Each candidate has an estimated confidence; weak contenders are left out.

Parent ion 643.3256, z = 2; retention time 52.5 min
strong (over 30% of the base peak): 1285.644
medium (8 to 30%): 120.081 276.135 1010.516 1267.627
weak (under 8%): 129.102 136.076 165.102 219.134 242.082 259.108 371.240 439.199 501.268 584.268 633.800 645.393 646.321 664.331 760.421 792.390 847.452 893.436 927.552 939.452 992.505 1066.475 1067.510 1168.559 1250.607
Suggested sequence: FQYSDGKLQTV (99%)
Elemental formula: C58H88N14O19 | Calculated monoisotopic mass: 1284.6350 Da | From protein: DNA damage-binding protein 1 (DDB1, Q16531) | Species: Homo sapiens | Residues the ladder does not order: F1-Q2, G6-L8
Annotation: 120.081 immonium F | 136.076 immonium Y | 219.134 y2+ | 259.108 b2-NH3+ | 276.135 b2+ | 439.199 b3+ | 645.393 y6+ | 760.421 y7+ | 847.452 y8+ | 939.452 b8+ | 992.505 y9-H2O+ | 1010.516 y9+ | 1067.510 b9+ | 1168.559 b10+ | 1285.644 prec+

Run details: Organism(s): Homo sapiens. Sample conditions: run type: fraction series; strain: SK-N-MC expressing HLA-A*02:01; material: cells; health: Ewing sarcoma; treatment: untreated; extract: HLA class I peptides (bb7.2 immunoprecipitation); fraction: 7. Keep in mind that nobody digested this sample with a protease before measuring it. Acquired on Orbitrap Fusion.